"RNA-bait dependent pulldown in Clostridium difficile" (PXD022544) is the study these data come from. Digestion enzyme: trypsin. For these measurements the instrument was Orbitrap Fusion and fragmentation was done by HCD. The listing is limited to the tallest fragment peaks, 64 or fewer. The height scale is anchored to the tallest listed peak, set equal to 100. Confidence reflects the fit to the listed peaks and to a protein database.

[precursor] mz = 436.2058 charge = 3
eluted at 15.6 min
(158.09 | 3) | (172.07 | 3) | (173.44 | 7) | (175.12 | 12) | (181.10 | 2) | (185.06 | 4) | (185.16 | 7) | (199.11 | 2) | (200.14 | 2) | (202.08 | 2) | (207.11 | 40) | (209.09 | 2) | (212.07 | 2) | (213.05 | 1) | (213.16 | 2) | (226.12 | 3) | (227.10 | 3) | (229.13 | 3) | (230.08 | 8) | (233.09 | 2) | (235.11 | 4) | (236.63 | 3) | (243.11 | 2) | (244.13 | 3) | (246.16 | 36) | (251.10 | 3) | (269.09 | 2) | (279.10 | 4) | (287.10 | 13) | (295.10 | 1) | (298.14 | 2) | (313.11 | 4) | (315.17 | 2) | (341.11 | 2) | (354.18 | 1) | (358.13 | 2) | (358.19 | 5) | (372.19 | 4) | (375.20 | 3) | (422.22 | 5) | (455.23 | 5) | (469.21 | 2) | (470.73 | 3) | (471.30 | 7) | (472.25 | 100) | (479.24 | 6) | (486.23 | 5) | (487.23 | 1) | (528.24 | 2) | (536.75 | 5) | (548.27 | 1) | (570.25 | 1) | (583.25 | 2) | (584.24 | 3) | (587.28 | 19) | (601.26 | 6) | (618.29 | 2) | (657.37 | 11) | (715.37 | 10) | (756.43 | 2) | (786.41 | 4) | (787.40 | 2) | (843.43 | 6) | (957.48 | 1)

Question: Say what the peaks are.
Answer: 175.12: y1+ +R, 246.16: y2+ +A, 375.20: y3+ +E, 472.25: y4+ +P, 236.63: y4++, 587.28: y5+ +D, 715.37: y6+ +K, 358.19: y6++, 786.41: y7+ +A, 843.43: y8+ +G, 422.22: y8++, 957.48: y9+ +N, 479.24: y9++, 536.75: y10++ +D, 618.29: y11++ +Y, 235.11: b2+ +AY, 158.09: y1-NH3+, 229.13: y2-NH3+, 455.23: y4-NH3+, 570.25: y5-NH3+, 470.73: y9-NH3++, 528.24: y10-NH3++, 207.11: a2+, 172.07: internal NG, 199.11: internal PE-CO, 200.14: internal AK, 202.08: internal DN-CO, 209.09: internal PE-H2O, 227.10: internal PE, 230.08: internal DN, 243.11: internal NGA, 244.13: internal KD, 251.10: internal YD-CO, 279.10: internal YD, 287.10: internal DNG, 298.14: internal PEA, 315.17: internal AKD, 358.13: internal DNGA, 372.19: internal GAKD

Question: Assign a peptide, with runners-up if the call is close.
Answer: AYDNGAKDPEAR
Probability correct: 0.99

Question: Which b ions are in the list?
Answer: b2.

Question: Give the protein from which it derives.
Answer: Aldehyde-alcohol dehydrogenase (adhE1, Q184F6), residues 693 to 704.

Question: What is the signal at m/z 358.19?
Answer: The signal at m/z 358.19 corresponds to y6++, namely the last 6 residues (KDPEAR), charge 2+.

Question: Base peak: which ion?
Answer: The annotation at m/z 472.25 is y4+, which stands for the last 4 residues (PEAR), charge 1+.